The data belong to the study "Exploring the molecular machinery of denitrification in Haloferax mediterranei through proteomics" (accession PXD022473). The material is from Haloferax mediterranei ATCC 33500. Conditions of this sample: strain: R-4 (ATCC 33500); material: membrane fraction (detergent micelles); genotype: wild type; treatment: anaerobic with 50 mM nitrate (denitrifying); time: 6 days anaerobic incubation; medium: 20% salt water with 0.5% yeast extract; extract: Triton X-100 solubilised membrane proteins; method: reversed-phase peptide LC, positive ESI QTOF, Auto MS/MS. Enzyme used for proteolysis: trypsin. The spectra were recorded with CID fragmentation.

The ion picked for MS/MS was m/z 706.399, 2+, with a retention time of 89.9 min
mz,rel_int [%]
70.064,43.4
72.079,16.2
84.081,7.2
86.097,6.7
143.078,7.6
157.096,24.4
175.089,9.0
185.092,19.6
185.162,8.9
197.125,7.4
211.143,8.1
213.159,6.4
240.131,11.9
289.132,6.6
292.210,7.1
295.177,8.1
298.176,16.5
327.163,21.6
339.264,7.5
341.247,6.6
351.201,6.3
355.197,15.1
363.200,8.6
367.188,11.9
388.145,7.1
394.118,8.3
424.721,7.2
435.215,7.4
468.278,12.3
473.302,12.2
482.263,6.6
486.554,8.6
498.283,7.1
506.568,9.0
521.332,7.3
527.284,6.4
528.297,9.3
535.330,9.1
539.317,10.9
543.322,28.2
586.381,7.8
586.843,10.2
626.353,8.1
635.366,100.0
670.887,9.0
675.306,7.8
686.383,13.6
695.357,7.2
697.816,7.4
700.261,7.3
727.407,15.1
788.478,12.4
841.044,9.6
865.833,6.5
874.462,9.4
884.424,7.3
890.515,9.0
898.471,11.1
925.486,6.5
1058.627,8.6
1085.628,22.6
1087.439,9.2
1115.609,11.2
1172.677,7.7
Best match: AAPSPVTAMLAGVVK (prob. 0.99)
Modified residues: none | Formula: C63H110N16O18S | Theoretical neutral mass: 1410.7905 Da | Intensity explained: 46% | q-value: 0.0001
Ions assigned: {"473.30": "y5", "586.38": "y6", "788.48": "y8", "1085.63": "y11", "543.32": "y11++", "1172.68": "y12", "586.84": "y12++", "635.37": "y13++", "670.89": "y14++", "240.13": "b3", "327.16": "b4", "626.35": "y13-H2O++", "157.10": "GV internal", "482.26": "PSPVT internal", "70.06": "Imm-P", "72.08": "Imm-V", "84.08": "Imm-K-NH3", "86.10": "Imm-L/I"}
Probably co-isolated: SPIGLAFPEVNLR, 2+, precursor 706.90. Ions: b2 185.09, b3 298.18, b4 355.20, b5 468.28, b6 539.32, b7 686.38, y6 727.41